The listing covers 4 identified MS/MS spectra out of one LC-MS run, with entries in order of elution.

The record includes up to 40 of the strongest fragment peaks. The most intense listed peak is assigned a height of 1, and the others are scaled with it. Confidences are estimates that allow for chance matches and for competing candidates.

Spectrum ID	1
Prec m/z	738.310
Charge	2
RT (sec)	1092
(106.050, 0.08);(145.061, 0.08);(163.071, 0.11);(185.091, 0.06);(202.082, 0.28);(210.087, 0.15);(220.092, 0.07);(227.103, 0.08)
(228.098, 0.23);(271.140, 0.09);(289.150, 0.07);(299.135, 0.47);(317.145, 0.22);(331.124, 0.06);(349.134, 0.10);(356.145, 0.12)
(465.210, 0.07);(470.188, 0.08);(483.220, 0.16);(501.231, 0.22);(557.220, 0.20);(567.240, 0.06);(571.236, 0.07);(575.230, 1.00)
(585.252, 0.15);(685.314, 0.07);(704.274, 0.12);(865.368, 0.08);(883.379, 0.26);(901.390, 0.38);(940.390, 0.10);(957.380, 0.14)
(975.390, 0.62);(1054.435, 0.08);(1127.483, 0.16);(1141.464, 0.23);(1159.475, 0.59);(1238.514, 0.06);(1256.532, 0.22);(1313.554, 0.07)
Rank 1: ASSAPSPSSEPEEGGS
ID confidence: confident
Other candidates: n/a
PTMs: none
Calculated monoisotopic mass: 1474.6060 Da
Matched peaks: 106.05 y1 | 145.06 y2-H2O | 163.07 y2 | 185.09 int(PS) | 202.08 y3-H2O | 220.09 y3 | 227.10 int(EP) | 228.10 b3-H2O | 289.15 a4 | 299.14 b4-H2O | 317.15 b4 | 331.12 y4-H2O | 349.13 y4 | 356.15 int(EPE) | 470.19 int(PEEGG) | 483.22 b6-H2O | 501.23 b6 | 557.22 y6-H2O | 575.23 y6 | 585.25 int(PSPSSE) | 685.31 b8 | 704.27 y7 | 883.38 b10-H2O | 901.39 b10 | 957.38 y10-H2O | 975.39 y10 | 1127.48 b12 | 1141.46 y12-H2O | 1159.48 y12 | 1238.51 b13-H2O | 1256.53 b13 | 1313.55 b14

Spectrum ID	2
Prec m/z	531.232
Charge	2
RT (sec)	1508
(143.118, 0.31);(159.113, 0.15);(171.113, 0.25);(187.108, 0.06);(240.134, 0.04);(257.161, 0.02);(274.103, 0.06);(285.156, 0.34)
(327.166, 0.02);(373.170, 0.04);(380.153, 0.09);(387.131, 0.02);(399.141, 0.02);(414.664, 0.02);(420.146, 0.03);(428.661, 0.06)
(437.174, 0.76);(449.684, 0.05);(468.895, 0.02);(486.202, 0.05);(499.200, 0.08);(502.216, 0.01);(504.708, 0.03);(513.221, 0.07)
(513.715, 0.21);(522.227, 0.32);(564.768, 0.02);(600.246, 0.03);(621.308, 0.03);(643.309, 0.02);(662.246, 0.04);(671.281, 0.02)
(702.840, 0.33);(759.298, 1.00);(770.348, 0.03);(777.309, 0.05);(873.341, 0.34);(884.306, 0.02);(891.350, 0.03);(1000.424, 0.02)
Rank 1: GLNPC[+57.0215]EVGTD
ID confidence: fairly confident
Other candidates: n/a
PTMs: carbamidomethylation on C5
Calculated monoisotopic mass: 1060.4495 Da
Matched peaks: 143.12 a2 | 171.11 b2 | 257.16 a3 | 274.10 y3-H2O | 285.16 b3 | 373.17 y4-H2O | 387.13 int(PC[+57.0215]E) | 486.20 int(PC[+57.0215]EV) | 502.22 y5-H2O | 522.23 precursor-H2O^2 | 662.25 y6-H2O | 671.28 b6 | 759.30 y7-H2O | 770.35 b7 | 777.31 y7 | 873.34 y8-H2O | 891.35 y8

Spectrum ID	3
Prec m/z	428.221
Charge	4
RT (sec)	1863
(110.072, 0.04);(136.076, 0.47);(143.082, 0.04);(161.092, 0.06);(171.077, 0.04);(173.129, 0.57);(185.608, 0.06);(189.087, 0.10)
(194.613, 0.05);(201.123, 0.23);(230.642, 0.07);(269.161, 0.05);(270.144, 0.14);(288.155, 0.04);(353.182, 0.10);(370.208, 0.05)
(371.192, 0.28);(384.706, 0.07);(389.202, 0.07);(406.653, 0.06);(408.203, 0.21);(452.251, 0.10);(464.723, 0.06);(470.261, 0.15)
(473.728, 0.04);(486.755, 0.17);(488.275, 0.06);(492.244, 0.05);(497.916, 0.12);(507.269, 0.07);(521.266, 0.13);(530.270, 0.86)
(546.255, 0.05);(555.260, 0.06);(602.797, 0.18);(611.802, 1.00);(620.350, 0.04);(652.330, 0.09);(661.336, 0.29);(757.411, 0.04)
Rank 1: SLSTVYSNTHIHTHL
ID confidence: confident
Other candidates: n/a
PTMs: none
Calculated monoisotopic mass: 1708.8533 Da
Matched peaks: 110.07 imm H | 136.08 imm Y | 161.09 int(ST-CO) | 171.08 int(ST-H2O) | 173.13 a2 | 185.61 y3^2 | 189.09 int(ST) | 201.12 b2 | 269.16 y2 | 270.14 b3-H2O | 288.16 b3 | 370.21 y3 | 371.19 b4-H2O | 389.20 b4 | 408.20 y10^3 | 470.26 b5-H2O | 486.76 y8^2 | 488.28 b5 | 507.27 y4 | 521.27 y9-H2O^2 | 530.27 y9^2 | 602.80 y10-H2O^2 | 611.80 y10^2 | 620.35 y5 | 652.33 y11-H2O^2 | 661.34 y11^2 | 757.41 y6

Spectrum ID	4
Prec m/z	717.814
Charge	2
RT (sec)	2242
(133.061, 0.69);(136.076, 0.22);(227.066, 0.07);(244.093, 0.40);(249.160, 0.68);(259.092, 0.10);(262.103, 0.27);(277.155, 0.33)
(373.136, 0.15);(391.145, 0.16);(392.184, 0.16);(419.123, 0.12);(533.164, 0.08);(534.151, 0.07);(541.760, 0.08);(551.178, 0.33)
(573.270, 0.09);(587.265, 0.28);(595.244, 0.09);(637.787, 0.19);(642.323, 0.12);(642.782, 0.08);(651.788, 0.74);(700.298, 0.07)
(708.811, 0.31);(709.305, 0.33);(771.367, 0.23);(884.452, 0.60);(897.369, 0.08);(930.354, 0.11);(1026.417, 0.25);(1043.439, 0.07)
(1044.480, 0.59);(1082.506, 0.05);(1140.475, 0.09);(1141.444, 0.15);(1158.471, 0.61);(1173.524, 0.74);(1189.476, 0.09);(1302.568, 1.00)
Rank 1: YIDIHELC[+57.0215]EEN
ID confidence: confident
Other candidates: n/a
PTMs: carbamidomethylation on C8
Calculated monoisotopic mass: 1433.6133 Da
Matched peaks: 133.06 y1 | 136.08 imm Y | 244.09 y2-H2O | 249.16 a2 | 259.09 int(EE) | 262.10 y2 | 277.16 b2 | 373.14 y3-H2O | 391.15 y3 | 392.18 b3 | 419.12 int(C[+57.0215]EE) | 533.16 y4-H2O | 534.15 y4-NH3 | 551.18 y4 | 587.27 b9^2 | 642.32 b5 | 642.78 b10-H2O^2 | 651.79 b10^2 | 708.81 precursor-H2O^2 | 709.31 precursor-NH3^2 | 771.37 b6 | 884.45 b7 | 930.35 y7 | 1026.42 y8-NH3 | 1043.44 y8 | 1044.48 b8 | 1141.44 y9-NH3 | 1158.47 y9 | 1173.52 b9 | 1302.57 b10

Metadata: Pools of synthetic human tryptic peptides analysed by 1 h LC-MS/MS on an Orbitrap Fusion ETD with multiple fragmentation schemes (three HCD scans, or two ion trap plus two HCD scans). The sample: run type: standard. Which fragmentation method? HCD. No biological sample was used; the peptides were synthesised.